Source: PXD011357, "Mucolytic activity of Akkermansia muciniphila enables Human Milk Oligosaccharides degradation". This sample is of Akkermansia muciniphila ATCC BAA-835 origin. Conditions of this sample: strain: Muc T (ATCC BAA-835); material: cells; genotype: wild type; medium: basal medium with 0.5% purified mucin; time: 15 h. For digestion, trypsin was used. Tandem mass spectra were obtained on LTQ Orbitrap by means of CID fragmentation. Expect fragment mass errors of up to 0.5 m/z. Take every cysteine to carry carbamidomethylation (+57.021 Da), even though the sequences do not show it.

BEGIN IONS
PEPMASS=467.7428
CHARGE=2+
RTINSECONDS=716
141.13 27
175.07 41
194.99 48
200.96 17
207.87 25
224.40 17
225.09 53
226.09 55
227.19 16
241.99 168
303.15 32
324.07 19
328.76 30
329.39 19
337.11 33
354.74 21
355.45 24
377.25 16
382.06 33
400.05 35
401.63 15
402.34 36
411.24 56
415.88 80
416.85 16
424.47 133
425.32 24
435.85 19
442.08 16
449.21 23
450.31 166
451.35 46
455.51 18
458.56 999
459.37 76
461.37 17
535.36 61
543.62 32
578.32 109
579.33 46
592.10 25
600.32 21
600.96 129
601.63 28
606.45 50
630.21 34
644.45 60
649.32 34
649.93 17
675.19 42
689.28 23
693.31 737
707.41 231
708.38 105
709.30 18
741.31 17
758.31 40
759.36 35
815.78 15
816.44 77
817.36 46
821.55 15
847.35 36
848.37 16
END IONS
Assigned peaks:
y1: 175.07
b2-NH3: 225.09
b2: 241.99
b4: 400.05
prec-H2O++: 458.56
y5: 535.36
b7: 689.28
y7: 693.31
Proposed peptide: IQSAASMAR
Confidence: 99%
Mods: none | Formula: C37H67N13O13S | Calculated mass: 933.4702 Da | Mass error: +0.9 ppm | Backbone bonds with an ion: 4 of 8 | Protein match: Outer membrane autotransporter barrel domain protein (Amuc_0687, B2UPY9) | Observed mass: 933.471 Da | Stretches of unproven order: I1-Q2, S3-A4, A5-M7